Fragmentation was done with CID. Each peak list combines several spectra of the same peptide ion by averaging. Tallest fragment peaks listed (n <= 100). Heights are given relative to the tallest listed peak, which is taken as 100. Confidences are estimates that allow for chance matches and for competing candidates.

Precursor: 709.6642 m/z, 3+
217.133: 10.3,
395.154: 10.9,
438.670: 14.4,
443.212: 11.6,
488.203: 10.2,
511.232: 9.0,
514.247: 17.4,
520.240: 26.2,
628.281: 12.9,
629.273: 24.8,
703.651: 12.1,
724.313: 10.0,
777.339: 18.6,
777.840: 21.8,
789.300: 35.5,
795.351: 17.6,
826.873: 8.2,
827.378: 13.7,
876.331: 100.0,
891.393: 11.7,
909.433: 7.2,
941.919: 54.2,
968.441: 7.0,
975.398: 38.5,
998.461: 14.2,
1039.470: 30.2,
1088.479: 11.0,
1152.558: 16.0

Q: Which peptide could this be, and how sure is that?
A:
1. MLTEVHEQALVSC[+57.0215]DAMHR (very high, 99%)

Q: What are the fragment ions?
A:
| m/z | ion |
|---|---|
| 217.13 | a2 |
| 395.15 | y6²⁺ |
| 438.67 | y7²⁺ |
| 443.21 | y3 |
| 488.20 | y8²⁺ |
| 511.23 | b9-H2O²⁺ |
| 514.25 | y4 |
| 520.24 | b9²⁺ |
| 628.28 | y16³⁺ |
| 629.27 | y5 |
| 703.65 | parent-H2O³⁺ |
| 777.34 | y13²⁺ |
| 777.84 | y13²⁺ iso1 |
| 789.30 | y6 |
| 826.87 | y14²⁺ |
| 827.38 | y14²⁺ iso1 |
| 876.33 | y7 |
| 891.39 | y15²⁺ |
| 941.92 | y16²⁺ |
| 968.44 | b8 |
| 975.40 | y8 |
| 998.46 | y17²⁺ |
| 1039.47 | b9 |
| 1088.48 | y9 |
| 1152.56 | b10 |